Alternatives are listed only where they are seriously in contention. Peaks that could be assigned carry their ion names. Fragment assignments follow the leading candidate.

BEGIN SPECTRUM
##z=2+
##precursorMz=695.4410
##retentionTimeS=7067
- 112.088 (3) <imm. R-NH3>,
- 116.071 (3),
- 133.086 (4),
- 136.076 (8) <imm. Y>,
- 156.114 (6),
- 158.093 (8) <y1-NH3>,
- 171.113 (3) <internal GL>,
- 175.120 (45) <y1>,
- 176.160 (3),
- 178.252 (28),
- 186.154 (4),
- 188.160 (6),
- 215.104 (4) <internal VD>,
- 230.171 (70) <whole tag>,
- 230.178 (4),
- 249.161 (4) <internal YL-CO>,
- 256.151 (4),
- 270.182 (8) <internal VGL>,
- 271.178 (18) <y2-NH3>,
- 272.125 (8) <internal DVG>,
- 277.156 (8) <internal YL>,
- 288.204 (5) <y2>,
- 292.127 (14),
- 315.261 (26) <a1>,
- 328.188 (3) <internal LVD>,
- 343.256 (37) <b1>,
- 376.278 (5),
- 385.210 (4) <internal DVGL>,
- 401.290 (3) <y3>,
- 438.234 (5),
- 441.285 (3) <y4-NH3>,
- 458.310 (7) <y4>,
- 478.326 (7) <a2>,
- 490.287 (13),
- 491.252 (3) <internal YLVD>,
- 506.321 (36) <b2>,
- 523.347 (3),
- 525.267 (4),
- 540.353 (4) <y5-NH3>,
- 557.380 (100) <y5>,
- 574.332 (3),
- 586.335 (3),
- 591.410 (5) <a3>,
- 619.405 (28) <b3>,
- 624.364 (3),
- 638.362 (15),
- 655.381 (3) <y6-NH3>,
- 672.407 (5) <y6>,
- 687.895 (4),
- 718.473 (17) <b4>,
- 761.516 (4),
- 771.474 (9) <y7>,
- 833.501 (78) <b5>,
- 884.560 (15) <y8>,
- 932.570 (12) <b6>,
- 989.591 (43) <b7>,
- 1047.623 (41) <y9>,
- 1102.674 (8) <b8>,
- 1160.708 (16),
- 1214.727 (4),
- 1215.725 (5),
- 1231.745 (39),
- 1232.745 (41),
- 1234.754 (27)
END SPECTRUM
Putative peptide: [TMT6plex]-LYLVDVGLLR
Certainty: 0.99
Modified residues: a TMT 6/10/11-plex tag on the N-terminus
Molecular formula: C63[13C]4H113N14[15N]O16
Precursor mass error: +5.8 ppm
Bond coverage: 9 of 9
Protein: ATPase (Dhaf_0055, B8FY19)
Residues whose order the peaks leave open: none

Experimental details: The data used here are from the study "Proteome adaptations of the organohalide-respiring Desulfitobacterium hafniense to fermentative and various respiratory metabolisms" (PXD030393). Sampled organism(s): Desulfitobacterium hafniense DCB-2. Recorded for this sample: strain: DCB-2; material: cells; extract: OFF-Gel peptide fraction; fraction: 07. Digestion of the proteins employed trypsin. Acquisition details: instrument Orbitrap Fusion Lumos, fragmentation HCD.